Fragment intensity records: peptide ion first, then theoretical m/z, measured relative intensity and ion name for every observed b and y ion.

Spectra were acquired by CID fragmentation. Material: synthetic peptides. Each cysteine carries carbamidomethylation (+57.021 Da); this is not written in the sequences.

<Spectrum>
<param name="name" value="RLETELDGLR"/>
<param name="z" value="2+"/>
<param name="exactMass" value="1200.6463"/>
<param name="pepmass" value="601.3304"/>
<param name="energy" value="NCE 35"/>
<m_z>175.12 270.19 287.17 288.20 315.17 345.22 399.24 402.22 429.22 460.25 466.74 500.28 514.27 523.28 573.34 629.33 702.38 742.41 803.43 857.44 914.46 932.47 1027.54 1045.55</m_z>
<ab>4 2 1 1 1 77 7 1 1 1 1 2 1 1 12 12 1 5 10 100 8 4 9 7</ab>
<label>"y1" "b2" "y5++" "y2" "b5++" "y3" "b3" "y7++" "b7++" "y4" "y8++" "b4" "b9++" "y9++" "y5" "b5" "y6" "b6" "y7" "b7" "b8" "y8" "b9" "y9"</label>
</Spectrum>

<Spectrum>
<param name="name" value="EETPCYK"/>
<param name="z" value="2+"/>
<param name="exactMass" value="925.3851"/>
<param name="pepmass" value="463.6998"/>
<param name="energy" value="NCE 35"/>
<m_z>147.11 259.09 284.13 310.18 334.66 360.14 399.18 457.19 470.21 567.26 617.22 668.31 780.29 797.35</m_z>
<ab>1 2 7 5 14 1 1 1 5 100 1 9 1 1</ab>
<label>"y1" "b2" "y4++" "y2" "y5++" "b3" "y6++" "b4" "y3" "y4" "b5" "y5" "b6" "y6"</label>
</Spectrum>

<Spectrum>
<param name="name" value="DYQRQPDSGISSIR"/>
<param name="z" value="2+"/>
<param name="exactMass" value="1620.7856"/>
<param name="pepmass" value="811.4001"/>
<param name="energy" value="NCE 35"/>
<m_z>279.10 288.20 375.24 407.16 417.72 452.20 462.27 466.25 524.23 530.28 563.26 575.35 580.77 608.33 624.29 632.37 667.80 672.35 691.32 719.40 724.34 753.89 788.37 834.43 903.40 931.48 990.43 1047.45 1059.54 1160.53 1215.64 1247.57 1334.60 1447.68</m_z>
<ab>1 1 1 1 1 1 2 1 1 1 6 1 1 2 1 3 1 2 5 68 1 100 12 2 54 20 1 2 7 3 1 1 2 4</ab>
<label>"b2" "y2" "y3" "b3" "y8++" "b7++" "y4" "y9++" "b9++" "y10++" "b4" "y5" "b10++" "y11++" "b11++" "y6" "b12++" "y12++" "b5" "y7" "b13++" "y13++" "b6" "y8" "b7" "y9" "b8" "b9" "y10" "b10" "y11" "b11" "b12" "b13"</label>
</Spectrum>

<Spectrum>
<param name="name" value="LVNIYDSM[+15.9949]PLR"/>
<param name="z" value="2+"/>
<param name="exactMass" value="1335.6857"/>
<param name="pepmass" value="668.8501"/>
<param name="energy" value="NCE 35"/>
<m_z>213.16 288.20 310.17 327.20 367.68 385.26 440.29 449.21 505.75 532.29 562.77 603.35 612.31 619.32 718.38 734.35 805.41 897.41 952.44 1010.50 1049.50 1124.54 1162.58 1223.61</m_z>
<ab>5 1 1 25 1 38 25 1 1 7 23 12 2 16 7 35 4 100 20 13 1 25 7 1</ab>
<label>"b2" "y2" "y5++" "b3" "y6++" "y3" "b4" "y7++" "y8++" "y4" "y9++" "b5" "y10++" "y5" "b6" "y6" "b7" "y7" "b8" "y8" "b9" "y9" "b10" "y10"</label>
</Spectrum>

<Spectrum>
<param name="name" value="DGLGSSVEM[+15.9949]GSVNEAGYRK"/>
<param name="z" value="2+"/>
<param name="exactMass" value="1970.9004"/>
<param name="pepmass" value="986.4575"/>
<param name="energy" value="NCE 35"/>
<m_z>303.21 343.16 430.19 466.28 512.26 517.23 523.30 540.78 594.34 614.29 616.29 678.81 723.38 728.35 745.34 771.86 815.38 837.42 843.89 892.37 913.40 928.94 936.49 949.39 1023.52 1036.43 1080.54 1135.49 1227.58 1249.54 1356.62 1378.58 1449.62 1455.69 1506.64 1542.72 1629.75 1669.70 1686.78</m_z>
<ab>1 1 1 5 1 1 10 2 15 2 1 1 6 3 5 5 8 16 14 2 8 100 10 3 5 1 20 1 19 2 18 4 3 3 1 6 1 1 1</ab>
<label>"y2" "b4" "b5" "y3" "y9++" "b6" "y4" "y10++" "y5" "y11++" "b7" "y12++" "y6" "y13++" "b8" "y14++" "y15++" "y7" "y16++" "b9" "b18++" "y18++" "y8" "b10" "y9" "b11" "y10" "b12" "y11" "b13" "y12" "b14" "b15" "y13" "b16" "y14" "y15" "b17" "y16"</label>
</Spectrum>

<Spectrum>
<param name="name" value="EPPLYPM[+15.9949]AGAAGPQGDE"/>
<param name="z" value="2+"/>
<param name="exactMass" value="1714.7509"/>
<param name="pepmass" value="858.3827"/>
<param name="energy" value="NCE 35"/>
<m_z>263.09 320.11 324.16 437.24 448.17 545.22 600.30 602.24 673.28 697.36 744.32 801.34 844.39 872.37 915.43 972.45 1019.41 1043.49 1114.52 1116.46 1171.55 1268.60 1279.53 1392.61 1396.66 1453.68 1489.66 1568.70 1586.72</m_z>
<ab>1 1 1 6 1 13 56 41 26 1 6 10 4 8 11 5 1 28 53 100 13 1 22 1 7 1 1 1 1</ab>
<label>"y2" "y3" "b3" "b4" "y4" "y5" "b5" "y6" "y7" "b6" "y8" "y9" "b7" "y10" "b8" "b9" "y11" "b10" "b11" "y12" "b12" "b13" "y13" "y14" "b14" "b15" "y15" "b16" "y16"</label>
</Spectrum>

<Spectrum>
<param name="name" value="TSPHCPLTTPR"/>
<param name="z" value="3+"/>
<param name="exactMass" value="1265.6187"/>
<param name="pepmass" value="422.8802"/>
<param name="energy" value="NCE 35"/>
<m_z>175.12 187.11 189.09 212.10 237.64 272.17 286.14 292.12 294.18 340.64 342.71 373.22 397.19 423.20 447.71 474.27 491.25 498.23 539.78 583.23 583.29 587.35 680.28 684.40 793.37 844.43 894.41 981.49 995.46</m_z>
<ab>2 2 12 1 1 3 1 1 1 2 5 6 11 1 1 17 2 1 100 3 3 1 1 2 1 1 1 1 1</ab>
<label>"y1" "y3++" "b2" "b4++" "y4++" "y2" "b3" "b5++" "y5++" "b6++" "y6++" "y3" "b7++" "b4" "b8++" "y4" "y8++" "b9++" "y9++" "b5" "y10++" "y5" "b6" "y6" "b7" "y7" "b8" "y8" "b9"</label>
</Spectrum>

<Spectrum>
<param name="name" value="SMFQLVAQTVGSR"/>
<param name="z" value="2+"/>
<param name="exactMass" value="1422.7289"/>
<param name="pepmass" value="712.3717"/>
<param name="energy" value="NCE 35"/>
<m_z>219.08 262.15 319.17 324.18 366.15 409.23 418.24 494.21 519.29 529.80 603.34 607.29 647.35 706.36 718.38 777.40 817.45 905.45 930.54 1006.50 1058.60 1105.57 1162.59 1205.66 1249.62</m_z>
<ab>2 20 61 1 6 5 45 14 52 12 54 47 72 10 81 46 100 44 34 31 11 30 27 4 8</ab>
<label>"b2" "y2" "y3" "y6++" "b3" "y8++" "y4" "b4" "y5" "y10++" "y11++" "b5" "y6" "b6" "y7" "b7" "y8" "b8" "y9" "b9" "y10" "b10" "b11" "y11" "b12"</label>
</Spectrum>

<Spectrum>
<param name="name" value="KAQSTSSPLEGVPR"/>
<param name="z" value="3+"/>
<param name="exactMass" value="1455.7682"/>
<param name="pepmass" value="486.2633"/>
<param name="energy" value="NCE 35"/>
<m_z>175.12 186.12 200.14 208.12 272.17 279.16 302.16 328.20 335.70 345.67 371.24 384.22 394.20 415.23 427.74 428.26 450.74 471.26 515.26 516.28 521.78 543.77 557.30 565.30 593.31 603.31 629.33 641.84 664.84 670.39 690.34 767.44 787.39 854.47 900.48 941.51 1029.52 1042.55 1086.54 1185.61</m_z>
<ab>3 1 1 1 22 8 1 4 1 2 10 60 22 1 7 100 25 8 63 47 2 16 53 4 18 5 1 1 1 7 31 4 1 1 11 1 1 1 1 1</ab>
<label>"y1" "y3++" "b2" "b4++" "y2" "y5++" "b6++" "b3" "y6++" "b7++" "y3" "y7++" "b8++" "b4" "y8++" "y4" "b9++" "y9++" "b10++" "b5" "y10++" "b11++" "y5" "y11++" "b12++" "b6" "y12++" "b13++" "y13++" "y6" "b7" "y7" "b8" "y8" "b9" "y9" "b10" "y10" "b11" "b12"</label>
</Spectrum>